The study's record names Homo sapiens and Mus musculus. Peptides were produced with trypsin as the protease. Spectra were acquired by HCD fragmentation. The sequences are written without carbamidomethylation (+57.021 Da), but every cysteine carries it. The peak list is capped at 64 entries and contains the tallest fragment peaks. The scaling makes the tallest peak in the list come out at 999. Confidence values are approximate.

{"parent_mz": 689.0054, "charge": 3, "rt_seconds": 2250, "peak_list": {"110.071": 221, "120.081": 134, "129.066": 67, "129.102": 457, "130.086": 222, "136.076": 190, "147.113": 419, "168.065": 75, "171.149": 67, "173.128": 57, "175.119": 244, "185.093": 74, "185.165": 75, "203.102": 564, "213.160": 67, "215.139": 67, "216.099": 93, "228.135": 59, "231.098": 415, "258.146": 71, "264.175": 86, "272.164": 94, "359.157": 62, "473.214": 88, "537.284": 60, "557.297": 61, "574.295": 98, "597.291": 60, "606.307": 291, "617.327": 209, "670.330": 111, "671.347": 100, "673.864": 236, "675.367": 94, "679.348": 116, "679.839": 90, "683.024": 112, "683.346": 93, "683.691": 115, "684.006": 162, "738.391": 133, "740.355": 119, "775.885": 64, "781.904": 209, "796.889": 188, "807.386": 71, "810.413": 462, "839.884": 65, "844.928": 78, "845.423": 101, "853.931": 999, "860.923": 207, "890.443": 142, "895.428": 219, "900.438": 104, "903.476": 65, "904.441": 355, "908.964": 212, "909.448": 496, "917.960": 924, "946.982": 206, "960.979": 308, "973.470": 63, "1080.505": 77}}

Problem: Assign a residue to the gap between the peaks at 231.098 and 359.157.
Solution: That is a gap of 128.059, so it matches glutamine (Q) (residue mass 128.059).

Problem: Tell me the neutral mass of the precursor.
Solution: 2063.994 Da; that is (m/z − 1.00728) times 3.

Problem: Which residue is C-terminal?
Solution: K = lysine.

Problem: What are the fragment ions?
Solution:
mz,ion
147.113,y1
675.367,y6
903.476,y8
617.327,y11^2
673.864,y12^2
738.391,y13^2
781.904,y14^2
810.413,y15^2
853.931,y16^2
917.960,y17^2
231.098,b2
359.157,b3
895.428,b17^2
129.102,y1-H2O
130.086,y1-NH3
258.146,y2-H2O
557.297,y5-NH3
844.928,y16-H2O^2
845.423,y16-NH3^2
908.964,y17-H2O^2
909.448,y17-NH3^2
973.470,y18-H2O^2
203.102,a2
215.139,int. TL
216.099,int. QS
228.135,int. LN

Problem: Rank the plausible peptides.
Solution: TEQSGSELSSRLDTLNAEK
Posterior probability: 0.99